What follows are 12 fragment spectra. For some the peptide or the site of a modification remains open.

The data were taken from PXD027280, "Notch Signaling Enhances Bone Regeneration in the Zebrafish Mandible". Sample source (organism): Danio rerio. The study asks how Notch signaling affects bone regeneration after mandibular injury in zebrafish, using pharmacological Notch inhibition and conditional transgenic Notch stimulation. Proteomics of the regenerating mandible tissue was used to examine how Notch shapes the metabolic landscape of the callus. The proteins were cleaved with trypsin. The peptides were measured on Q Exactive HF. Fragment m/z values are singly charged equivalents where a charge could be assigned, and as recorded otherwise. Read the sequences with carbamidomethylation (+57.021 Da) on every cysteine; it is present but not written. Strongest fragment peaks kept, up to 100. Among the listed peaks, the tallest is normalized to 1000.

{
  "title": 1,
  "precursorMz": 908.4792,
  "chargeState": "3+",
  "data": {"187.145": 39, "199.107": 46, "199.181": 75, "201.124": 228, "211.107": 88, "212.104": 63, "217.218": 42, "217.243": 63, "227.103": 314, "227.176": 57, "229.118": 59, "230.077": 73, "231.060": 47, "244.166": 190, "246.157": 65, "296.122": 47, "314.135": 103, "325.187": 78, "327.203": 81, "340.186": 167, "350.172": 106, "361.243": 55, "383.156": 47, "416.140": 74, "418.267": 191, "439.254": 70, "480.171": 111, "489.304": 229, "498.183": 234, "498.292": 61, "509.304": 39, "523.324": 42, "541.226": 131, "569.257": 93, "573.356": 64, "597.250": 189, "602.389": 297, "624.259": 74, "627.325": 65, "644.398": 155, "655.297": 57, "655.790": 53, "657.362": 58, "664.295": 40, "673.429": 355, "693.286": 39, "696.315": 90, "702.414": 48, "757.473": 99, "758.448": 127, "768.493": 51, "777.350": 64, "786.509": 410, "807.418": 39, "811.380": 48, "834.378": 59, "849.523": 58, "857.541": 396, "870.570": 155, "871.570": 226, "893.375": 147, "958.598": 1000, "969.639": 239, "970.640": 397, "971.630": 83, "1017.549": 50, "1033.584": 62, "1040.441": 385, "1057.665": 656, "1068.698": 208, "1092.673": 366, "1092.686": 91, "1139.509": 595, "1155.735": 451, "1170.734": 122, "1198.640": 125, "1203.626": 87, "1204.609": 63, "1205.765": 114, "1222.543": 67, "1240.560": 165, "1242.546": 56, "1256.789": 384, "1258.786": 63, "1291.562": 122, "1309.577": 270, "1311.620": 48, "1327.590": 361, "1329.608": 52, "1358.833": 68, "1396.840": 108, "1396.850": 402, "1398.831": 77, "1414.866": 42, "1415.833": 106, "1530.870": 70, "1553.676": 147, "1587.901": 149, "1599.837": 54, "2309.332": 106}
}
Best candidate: N[+0.9840]DANPATHAFVTSPEIVTALAIAGTLK [low] or NDAN[+0.9840]PATHAFVTSPEIVTALAIAGTLK [low]
The fragments leave the site open.
Protein match: Aconitate hydratase, mitochondrial (aco2, Q6PEI6)
Assigned peaks for the leading candidate: y_3 at 361.243 | y_4 at 418.267 | y_5 at 489.304 | y_6 at 602.389 | y_7 at 673.429 | y_8 at 786.509 | y_9 at 857.541 | y_10 at 958.598 | y_11 at 1057.665 | y_12 at 1170.734 | y_14 at 1396.840 | b_2 at 231.060 | b_4 at 416.140 | b_9 at 893.375 | b_10 at 1040.441 | b_11 at 1139.509 | b_12 at 1240.560 | b_13 at 1327.590 | b_13^2 at 664.295 | b_15 at 1553.676 | b_15^2 at 777.350 | y_4-NH3^2 at 201.124 | y_8-H2O at 768.493 | b_12-H2O at 1222.543 | b_13-H2O at 1309.577 | b_13-H2O^2 at 655.297 | b_13-NH3^2 at 655.790 | int(PE-CO) at 199.107 | int(NP) at 212.104 | int(PE) at 227.103 | int(SPE-H2O) at 296.122 | int(SPE) at 314.135 | int(PEI) at 340.186 | int(PEIV) at 439.254

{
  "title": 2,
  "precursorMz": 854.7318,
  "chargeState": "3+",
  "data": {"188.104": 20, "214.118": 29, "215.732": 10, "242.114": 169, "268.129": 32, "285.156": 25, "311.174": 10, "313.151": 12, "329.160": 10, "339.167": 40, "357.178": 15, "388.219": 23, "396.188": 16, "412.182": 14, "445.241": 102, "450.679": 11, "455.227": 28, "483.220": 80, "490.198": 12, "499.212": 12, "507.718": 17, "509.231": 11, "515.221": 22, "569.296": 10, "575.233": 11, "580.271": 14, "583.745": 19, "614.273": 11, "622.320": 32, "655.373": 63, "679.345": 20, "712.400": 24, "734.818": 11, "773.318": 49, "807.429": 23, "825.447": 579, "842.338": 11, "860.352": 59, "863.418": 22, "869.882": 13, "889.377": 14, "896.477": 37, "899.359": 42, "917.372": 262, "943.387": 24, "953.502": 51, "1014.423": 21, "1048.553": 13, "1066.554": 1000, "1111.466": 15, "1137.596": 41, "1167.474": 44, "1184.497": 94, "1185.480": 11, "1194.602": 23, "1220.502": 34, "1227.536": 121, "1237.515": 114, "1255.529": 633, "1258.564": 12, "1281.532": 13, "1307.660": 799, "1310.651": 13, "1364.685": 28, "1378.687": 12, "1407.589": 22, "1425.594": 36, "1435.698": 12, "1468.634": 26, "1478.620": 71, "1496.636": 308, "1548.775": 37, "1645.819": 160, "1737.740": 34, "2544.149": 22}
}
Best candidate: GDRGESGNSGPP[+15.9949]GAP[+15.9949]GAP[+15.9949]GAP[+15.9949]GPIGPSGK [medium]
Assigned peaks: y_4 at 388.219 | y_5 at 445.241 | y_7 at 655.373 | y_8 at 712.400 | y_9 at 825.447 | y_10 at 896.477 | y_11 at 953.502 | y_12 at 1066.554 | y_13 at 1137.596 | y_13^2 at 569.296 | y_14 at 1194.602 | y_15 at 1307.660 | y_16 at 1378.687 | y_17 at 1435.698 | y_18 at 1548.775 | y_19 at 1645.819 | b_3 at 329.160 | b_5 at 515.221 | b_8 at 773.318 | b_9 at 860.352 | b_10 at 917.372 | b_11 at 1014.423 | b_11^2 at 507.718 | b_13 at 1184.497 | b_14 at 1255.529 | b_16 at 1425.594 | b_17 at 1496.636 | b_20 at 1737.740 | y_5-H2O^2 at 214.118 | y_9-H2O at 807.429 | y_12-H2O at 1048.553 | b_9-H2O at 842.338 | b_10-H2O at 899.359 | b_10-NH3^2 at 450.679 | b_13-NH3 at 1167.474 | b_13-H2O^2 at 583.745 | b_14-H2O at 1237.515 | b_16-H2O at 1407.589 | b_17-H2O at 1478.620 | a_10 at 889.377 | a_14 at 1227.536 | a_17 at 1468.634 | int(SGP) at 242.114 | int(GPP[+15.9949]) at 268.129 | int(AP[+15.9949]GA) at 313.151 | int(PP[+15.9949]GA) at 339.167 | int(P[+15.9949]GAP[+15.9949]G) at 412.182 | int(P[+15.9949]GAP[+15.9949]GA) at 483.220

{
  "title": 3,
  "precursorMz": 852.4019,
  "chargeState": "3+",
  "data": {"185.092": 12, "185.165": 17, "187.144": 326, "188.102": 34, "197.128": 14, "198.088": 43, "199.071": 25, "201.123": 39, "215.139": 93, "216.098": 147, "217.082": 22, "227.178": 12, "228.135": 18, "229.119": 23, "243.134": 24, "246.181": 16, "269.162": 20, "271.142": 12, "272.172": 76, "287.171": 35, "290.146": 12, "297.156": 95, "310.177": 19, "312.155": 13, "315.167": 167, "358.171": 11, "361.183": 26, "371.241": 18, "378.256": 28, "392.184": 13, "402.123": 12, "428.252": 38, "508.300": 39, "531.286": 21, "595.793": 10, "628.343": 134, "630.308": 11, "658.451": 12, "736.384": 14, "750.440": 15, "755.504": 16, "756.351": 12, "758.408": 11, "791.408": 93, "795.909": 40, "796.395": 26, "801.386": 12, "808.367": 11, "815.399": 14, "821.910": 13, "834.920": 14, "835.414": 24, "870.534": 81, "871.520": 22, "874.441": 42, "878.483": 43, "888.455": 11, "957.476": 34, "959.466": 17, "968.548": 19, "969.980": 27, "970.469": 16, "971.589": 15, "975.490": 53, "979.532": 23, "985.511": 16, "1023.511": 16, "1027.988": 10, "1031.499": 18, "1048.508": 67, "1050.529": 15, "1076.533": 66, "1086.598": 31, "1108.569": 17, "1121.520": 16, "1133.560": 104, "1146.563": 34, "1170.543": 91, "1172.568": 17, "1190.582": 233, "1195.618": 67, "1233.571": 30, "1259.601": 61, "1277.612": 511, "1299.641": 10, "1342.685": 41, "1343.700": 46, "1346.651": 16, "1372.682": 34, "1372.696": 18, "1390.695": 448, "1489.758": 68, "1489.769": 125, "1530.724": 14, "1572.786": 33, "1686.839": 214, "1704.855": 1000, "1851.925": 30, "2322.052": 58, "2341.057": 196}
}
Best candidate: EISETQSESCESTDTPDVSLLVK as its M+1 isotope [low]
Assigned peaks: y_2 at 246.181 | y_6 at 658.451 | y_8 at 870.534 | y_9 at 971.589 | y_10 at 1086.598 | y_19^2 at 1048.508 | b_2 at 243.134 | b_3-H2O at 312.155 | a_2 at 215.139

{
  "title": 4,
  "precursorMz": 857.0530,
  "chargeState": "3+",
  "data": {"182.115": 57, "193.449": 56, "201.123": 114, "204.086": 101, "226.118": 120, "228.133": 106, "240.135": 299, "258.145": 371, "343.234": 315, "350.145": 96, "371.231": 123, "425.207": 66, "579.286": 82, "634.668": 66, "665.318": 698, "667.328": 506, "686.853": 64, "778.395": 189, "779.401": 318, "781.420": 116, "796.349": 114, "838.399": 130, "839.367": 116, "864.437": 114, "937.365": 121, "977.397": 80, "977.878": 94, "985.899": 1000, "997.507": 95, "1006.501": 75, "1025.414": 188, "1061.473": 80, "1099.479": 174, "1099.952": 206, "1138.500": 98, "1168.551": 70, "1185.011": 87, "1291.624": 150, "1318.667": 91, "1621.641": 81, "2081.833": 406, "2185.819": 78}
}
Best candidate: LSGIVQPHDGECHINDQNEYDK as its M+1 isotope [fairly high] or LSGIVQ[+0.9840]PHDGECHINDQNEYDK [very low]
Deamidation and a 13C precursor both add about 1 Da.
Protein match: Integrin beta (itgb3a, Q3LTM4)
Assigned peaks for the leading candidate: y_3 at 425.207 | y_6 at 796.349 | y_8 at 1025.414 | y_9 at 1138.500 | y_13 at 1621.641 | y_15^2 at 937.365 | y_16^2 at 985.899 | y_18^2 at 1099.479 | b_2 at 201.123 | b_3 at 258.145 | b_4 at 371.231 | y_16-NH3^2 at 977.397 | y_17-NH3 at 2081.833 | b_3-H2O at 240.135 | a_4 at 343.234 | int(QP) at 226.118 | int(VQ) at 228.133 | int(PHD) at 350.145

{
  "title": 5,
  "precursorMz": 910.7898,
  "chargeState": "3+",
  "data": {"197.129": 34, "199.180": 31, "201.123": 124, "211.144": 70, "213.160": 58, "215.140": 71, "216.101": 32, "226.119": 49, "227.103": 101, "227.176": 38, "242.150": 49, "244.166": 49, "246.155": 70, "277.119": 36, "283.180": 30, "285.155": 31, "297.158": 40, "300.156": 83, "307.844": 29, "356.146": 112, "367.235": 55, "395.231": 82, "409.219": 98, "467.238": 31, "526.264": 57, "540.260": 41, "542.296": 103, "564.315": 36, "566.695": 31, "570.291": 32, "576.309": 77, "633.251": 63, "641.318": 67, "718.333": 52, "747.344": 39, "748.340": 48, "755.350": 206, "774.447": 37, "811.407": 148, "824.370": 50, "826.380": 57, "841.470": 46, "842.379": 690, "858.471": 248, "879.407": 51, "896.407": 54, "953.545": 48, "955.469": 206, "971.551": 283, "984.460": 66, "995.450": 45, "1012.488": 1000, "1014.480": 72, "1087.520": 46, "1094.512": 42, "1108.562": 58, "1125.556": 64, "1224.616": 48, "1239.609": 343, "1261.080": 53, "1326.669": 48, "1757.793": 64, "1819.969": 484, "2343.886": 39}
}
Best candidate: ELGLFGIQIPEEYGGLGLSNTMYAR as its M+2 isotope [fairly high]
Protein match: Complex I assembly factor ACAD9, mitochondrial (acad9, Q1ED16)
Assigned peaks: y_2 at 246.155 | y_3 at 409.219 | y_4 at 540.260 | y_5 at 641.318 | y_6 at 755.350 | y_7 at 842.379 | y_8 at 955.469 | y_9 at 1012.488 | y_10 at 1125.556 | y_12 at 1239.609 | y_16 at 1757.793 | y_16^2 at 879.407 | b_3 at 300.156 | b_8 at 858.471 | b_9 at 971.551 | b_12 at 1326.669 | y_7-H2O at 824.370 | y_9-NH3 at 995.450 | y_10-NH3 at 1108.562 | b_4-H2O at 395.231 | b_5-H2O at 542.296 | b_9-H2O at 953.545 | a_2 at 215.140 | int(LS) at 201.123 | int(IP) at 211.144 | int(PE) at 227.103 | int(IQ) at 242.150 | int(GGLG) at 285.155 | int(PEE) at 356.146 | int(PEEYGG) at 633.251

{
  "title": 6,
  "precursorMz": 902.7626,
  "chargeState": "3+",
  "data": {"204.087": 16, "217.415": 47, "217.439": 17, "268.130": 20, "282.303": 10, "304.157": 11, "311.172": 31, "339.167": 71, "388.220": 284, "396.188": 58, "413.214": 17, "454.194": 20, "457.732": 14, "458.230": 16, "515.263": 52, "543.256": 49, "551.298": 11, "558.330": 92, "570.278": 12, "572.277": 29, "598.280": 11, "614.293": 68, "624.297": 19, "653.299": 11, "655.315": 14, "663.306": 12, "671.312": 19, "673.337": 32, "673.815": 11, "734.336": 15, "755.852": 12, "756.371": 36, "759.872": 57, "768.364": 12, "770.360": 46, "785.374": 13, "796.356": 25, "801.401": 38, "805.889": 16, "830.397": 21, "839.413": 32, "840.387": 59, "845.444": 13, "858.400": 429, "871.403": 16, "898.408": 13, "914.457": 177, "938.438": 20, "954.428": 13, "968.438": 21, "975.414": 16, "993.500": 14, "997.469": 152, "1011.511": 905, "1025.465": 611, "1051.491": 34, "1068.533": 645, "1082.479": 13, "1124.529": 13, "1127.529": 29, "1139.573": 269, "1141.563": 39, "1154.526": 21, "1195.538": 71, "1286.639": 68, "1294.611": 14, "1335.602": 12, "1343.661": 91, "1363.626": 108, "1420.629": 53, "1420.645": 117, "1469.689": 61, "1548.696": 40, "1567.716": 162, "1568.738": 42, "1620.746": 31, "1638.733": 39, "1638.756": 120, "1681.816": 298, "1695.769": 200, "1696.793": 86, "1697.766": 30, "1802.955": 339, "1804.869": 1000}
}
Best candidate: GPP[+15.9949]GERGETGAP[+15.9949]GPAGFAGPP[+15.9949]GADGLP[+15.9949]GAK [medium]
Assigned peaks: y_4 at 388.220 | y_6 at 558.330 | y_9 at 801.401 | y_10 at 914.457 | y_10^2 at 457.732 | y_11 at 1011.511 | y_12 at 1068.533 | y_13 at 1139.573 | y_14 at 1286.639 | y_15 at 1343.661 | y_17^2 at 756.371 | y_19 at 1681.816 | b_3 at 268.130 | b_5 at 454.194 | b_8 at 796.356 | b_10 at 954.428 | b_11 at 1025.465 | b_13 at 1195.538 | b_13^2 at 598.280 | b_15 at 1363.626 | b_16 at 1420.645 | b_17 at 1567.716 | b_18 at 1638.756 | b_19 at 1695.769 | y_11-H2O at 993.500 | b_18-H2O at 1620.746 | a_8 at 768.364 | a_11 at 997.469 | int(AP[+15.9949]GP) at 339.167 | int(P[+15.9949]GPAG) at 396.188 | int(P[+15.9949]GPAGF) at 543.256 | y_10^2+i at 458.230

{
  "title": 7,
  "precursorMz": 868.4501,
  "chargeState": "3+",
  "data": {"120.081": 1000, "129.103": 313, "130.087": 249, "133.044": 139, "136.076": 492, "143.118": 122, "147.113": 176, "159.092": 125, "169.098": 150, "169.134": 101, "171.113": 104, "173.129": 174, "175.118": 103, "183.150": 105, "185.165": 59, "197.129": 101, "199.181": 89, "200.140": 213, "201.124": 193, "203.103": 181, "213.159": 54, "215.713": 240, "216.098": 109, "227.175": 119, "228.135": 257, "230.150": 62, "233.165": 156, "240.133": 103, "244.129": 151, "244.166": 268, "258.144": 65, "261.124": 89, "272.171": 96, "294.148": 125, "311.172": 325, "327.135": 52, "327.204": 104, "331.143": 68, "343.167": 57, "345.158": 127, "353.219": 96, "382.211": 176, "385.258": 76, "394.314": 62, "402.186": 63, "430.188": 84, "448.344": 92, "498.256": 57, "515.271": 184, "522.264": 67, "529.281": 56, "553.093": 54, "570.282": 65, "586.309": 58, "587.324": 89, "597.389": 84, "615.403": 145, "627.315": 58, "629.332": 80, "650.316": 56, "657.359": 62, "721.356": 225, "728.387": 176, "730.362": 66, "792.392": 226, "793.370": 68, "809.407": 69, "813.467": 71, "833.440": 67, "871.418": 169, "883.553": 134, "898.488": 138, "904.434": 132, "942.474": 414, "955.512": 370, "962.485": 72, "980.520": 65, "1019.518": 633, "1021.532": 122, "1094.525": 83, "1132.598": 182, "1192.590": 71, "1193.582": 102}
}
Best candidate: LACVAAGDLAPVNAFIGGLAAQEVM[+15.9949]K as its M+1 isotope [medium] or LACVAAGDLAPVN[+0.9840]AFIGGLAAQEVM[+15.9949]K [very low]
Deamidation and a 13C precursor both add about 1 Da.
Protein match: E1 ubiquitin-activating enzyme (uba1, A0A8M2B975)
Assigned peaks for the leading candidate: y_1 at 147.113 | y_2 at 294.148 | y_4 at 522.264 | y_5 at 650.316 | y_6 at 721.356 | y_7 at 792.392 | y_9 at 962.485 | y_10 at 1019.518 | y_11 at 1132.598 | y_19^2 at 980.520 | b_3 at 345.158 | b_5 at 515.271 | b_6 at 586.309 | b_9 at 871.418 | b_10 at 942.474 | y_1-H2O at 129.103 | y_1-NH3 at 130.087 | y_2-CH4SO at 230.150 | y_6-CH4SO at 657.359 | b_11-H2O at 1021.532 | int(IGG) at 228.135 | int(PVN) at 311.172 | int(ACV) at 331.143 | int(APVN) at 382.211 | int(PVNAF) at 529.281 | imm(F) at 120.081 | imm(C(cam)) at 133.044

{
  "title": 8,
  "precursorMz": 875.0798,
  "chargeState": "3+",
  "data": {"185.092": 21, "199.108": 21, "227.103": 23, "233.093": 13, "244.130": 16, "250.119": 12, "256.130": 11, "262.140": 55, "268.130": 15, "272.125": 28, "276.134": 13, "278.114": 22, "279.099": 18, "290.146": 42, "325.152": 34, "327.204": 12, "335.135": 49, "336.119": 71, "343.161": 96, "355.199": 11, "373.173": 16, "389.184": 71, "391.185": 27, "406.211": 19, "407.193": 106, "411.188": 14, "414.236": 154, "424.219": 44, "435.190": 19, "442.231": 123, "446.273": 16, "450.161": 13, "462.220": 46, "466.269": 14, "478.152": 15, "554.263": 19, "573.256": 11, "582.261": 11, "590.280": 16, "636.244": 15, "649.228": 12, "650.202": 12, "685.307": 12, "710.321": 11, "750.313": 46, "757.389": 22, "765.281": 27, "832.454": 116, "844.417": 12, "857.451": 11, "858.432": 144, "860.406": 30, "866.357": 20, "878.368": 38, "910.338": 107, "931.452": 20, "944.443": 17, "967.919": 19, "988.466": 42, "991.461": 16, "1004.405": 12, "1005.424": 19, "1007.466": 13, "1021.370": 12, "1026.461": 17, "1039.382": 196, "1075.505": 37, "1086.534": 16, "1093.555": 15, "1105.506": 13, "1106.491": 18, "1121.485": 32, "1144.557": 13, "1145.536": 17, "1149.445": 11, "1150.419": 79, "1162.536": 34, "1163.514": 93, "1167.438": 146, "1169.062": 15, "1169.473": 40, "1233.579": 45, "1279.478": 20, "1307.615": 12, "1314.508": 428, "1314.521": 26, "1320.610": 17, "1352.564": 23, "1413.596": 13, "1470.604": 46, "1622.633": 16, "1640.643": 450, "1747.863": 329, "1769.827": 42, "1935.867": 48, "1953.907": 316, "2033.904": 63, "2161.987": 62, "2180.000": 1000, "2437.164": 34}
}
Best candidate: SPTGVPEPSPEGGRHEFPCHGYVK as its M+2 isotope [fairly high]
Protein match: Alpha-2-HS-glycoprotein 1 precursor (ahsg1, A0A8M1PKY8)
Assigned peaks: y_4 at 466.269 | y_7 at 860.406 | y_8 at 1007.466 | y_15 at 1769.827 | y_17 at 1953.907 | y_19 at 2180.000 | y_22 at 2437.164 | b_2 at 185.092 | b_4 at 343.161 | b_5 at 442.231 | y_17-H2O at 1935.867 | y_19-H2O at 2161.987 | b_3-H2O at 268.130 | b_4-H2O at 325.152 | b_5-H2O at 424.219 | b_10-H2O at 931.452 | a_5 at 414.236 | int(PTG) at 256.130 | int(PTGV) at 355.199 | int(PEPS) at 411.188

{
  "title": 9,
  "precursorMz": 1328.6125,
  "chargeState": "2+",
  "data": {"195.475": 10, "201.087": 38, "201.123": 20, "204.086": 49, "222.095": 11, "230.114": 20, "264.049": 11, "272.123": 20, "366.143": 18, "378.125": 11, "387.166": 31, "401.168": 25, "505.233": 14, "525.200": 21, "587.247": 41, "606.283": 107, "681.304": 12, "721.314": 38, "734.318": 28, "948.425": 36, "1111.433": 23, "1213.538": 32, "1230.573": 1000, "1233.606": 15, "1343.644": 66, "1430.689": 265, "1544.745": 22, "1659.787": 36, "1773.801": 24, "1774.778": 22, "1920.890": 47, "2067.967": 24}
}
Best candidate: AEAEWFFDDISLPGQNIDTSNER as its M+2 isotope [high]
Protein match: Titin isoform X1 (ttn.1, A0AC58GHJ4)
Assigned peaks: y_4 at 505.233 | y_5 at 606.283 | y_6 at 721.314 | y_8 at 948.425 | y_11 at 1230.573 | y_12 at 1343.644 | y_13 at 1430.689 | y_16 at 1773.801 | y_17 at 1920.890 | y_18 at 2067.967 | b_2 at 201.087 | b_3 at 272.123 | b_4 at 401.168 | b_5 at 587.247 | b_6 at 734.318 | b_9 at 1111.433 | y_11-NH3 at 1213.538 | int(IS) at 201.123 | int(AEW) at 387.166 | int(FFDD) at 525.200

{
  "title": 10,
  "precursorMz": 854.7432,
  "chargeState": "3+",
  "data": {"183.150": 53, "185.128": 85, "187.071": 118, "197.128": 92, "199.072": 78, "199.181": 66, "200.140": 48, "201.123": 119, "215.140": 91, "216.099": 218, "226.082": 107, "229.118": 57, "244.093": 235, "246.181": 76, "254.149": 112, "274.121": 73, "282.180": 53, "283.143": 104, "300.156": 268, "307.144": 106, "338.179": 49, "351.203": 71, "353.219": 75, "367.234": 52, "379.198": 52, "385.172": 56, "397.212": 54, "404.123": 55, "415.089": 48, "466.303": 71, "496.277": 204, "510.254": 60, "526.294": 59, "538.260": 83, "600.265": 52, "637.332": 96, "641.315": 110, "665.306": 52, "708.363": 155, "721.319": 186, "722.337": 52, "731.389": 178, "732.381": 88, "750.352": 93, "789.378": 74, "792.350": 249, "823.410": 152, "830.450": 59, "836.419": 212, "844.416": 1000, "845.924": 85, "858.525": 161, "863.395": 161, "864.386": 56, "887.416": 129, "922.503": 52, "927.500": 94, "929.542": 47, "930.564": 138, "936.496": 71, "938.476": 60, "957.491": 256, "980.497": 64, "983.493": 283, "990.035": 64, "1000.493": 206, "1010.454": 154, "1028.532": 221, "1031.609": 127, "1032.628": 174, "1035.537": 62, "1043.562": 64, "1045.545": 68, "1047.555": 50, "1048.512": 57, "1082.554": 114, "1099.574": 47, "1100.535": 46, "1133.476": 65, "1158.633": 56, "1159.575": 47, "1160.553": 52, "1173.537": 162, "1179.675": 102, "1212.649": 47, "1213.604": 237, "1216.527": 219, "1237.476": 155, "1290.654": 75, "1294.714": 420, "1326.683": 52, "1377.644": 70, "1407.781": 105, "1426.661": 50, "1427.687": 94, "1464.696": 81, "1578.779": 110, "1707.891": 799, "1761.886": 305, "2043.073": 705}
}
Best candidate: NECDPALALLSDYVLHNSNIM[+15.9949]R as its M+1 isotope [high]
Protein match: 26S proteasome non-ATPase regulatory subunit 2 (psmd2, Q6PHK7)
Assigned peaks: y_6 at 750.352 | y_7 at 887.416 | y_8 at 1000.493 | y_9 at 1099.574 | y_11 at 1377.644 | y_12 at 1464.696 | y_13^2 at 789.378 | y_14^2 at 845.924 | y_15 at 1761.886 | y_18 at 2043.073 | y_20^2 at 1159.575 | b_2 at 244.093 | b_3 at 404.123 | y_8-CH4SO at 936.496 | y_9-NH3 at 1082.554 | b_2-H2O at 226.082 | a_2 at 216.099

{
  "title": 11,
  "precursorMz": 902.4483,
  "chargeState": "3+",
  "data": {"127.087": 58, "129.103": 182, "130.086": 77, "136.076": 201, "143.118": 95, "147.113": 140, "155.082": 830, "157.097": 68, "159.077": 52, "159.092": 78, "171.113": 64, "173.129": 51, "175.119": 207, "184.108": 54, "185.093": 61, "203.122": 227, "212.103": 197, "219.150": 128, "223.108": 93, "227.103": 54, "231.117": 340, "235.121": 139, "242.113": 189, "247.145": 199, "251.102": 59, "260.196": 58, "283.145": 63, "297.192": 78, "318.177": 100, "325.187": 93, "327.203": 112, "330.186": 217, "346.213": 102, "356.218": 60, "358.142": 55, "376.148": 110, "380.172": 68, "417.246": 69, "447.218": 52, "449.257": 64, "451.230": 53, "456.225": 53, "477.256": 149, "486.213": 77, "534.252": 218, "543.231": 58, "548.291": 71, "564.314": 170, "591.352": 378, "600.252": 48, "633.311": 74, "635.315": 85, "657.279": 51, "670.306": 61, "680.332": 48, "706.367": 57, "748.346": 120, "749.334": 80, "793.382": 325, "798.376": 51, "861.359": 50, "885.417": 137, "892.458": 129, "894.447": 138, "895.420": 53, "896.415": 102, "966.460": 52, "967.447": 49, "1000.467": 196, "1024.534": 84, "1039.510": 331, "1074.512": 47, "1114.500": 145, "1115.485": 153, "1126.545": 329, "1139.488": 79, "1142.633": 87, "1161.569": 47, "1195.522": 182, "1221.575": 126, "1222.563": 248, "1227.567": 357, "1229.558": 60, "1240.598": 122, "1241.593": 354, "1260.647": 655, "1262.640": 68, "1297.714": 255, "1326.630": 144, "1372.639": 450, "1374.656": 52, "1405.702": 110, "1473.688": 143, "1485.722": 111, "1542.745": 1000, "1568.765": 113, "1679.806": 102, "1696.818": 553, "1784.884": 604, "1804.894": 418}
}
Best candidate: SPGIFSLENEEQLPEEAKDPSFIK as its M+1 isotope [medium]
Assigned peaks: y_1 at 147.113 | y_2 at 260.196 | y_5 at 591.352 | y_11 at 1260.647 | b_2 at 185.093 | b_3 at 242.113 | b_10 at 1074.512 | y_1-H2O at 129.103 | y_1-NH3 at 130.086 | a_2 at 157.097

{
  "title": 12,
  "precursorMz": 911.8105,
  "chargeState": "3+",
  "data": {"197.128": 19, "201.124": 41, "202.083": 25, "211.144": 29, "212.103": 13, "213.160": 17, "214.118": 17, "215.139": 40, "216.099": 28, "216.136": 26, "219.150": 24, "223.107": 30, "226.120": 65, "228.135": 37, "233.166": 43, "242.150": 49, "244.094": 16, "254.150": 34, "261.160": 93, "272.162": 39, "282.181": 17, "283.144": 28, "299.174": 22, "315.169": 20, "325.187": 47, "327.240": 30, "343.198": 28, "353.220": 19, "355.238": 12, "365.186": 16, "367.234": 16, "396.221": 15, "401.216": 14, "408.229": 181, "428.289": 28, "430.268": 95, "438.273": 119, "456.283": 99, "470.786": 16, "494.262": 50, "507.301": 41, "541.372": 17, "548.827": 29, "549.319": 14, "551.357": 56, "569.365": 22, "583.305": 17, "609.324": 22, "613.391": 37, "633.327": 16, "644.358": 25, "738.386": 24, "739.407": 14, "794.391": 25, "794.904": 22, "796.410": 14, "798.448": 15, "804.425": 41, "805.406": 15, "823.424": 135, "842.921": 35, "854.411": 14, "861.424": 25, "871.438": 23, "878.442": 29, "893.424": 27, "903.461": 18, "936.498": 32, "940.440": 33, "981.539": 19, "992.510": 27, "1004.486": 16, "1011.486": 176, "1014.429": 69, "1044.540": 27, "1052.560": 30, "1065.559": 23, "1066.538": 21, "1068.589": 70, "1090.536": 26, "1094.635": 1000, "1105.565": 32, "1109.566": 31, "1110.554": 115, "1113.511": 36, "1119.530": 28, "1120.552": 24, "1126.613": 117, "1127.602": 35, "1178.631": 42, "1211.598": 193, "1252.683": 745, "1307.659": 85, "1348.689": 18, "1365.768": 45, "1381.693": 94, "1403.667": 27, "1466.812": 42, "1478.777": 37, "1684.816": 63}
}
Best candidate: unassigned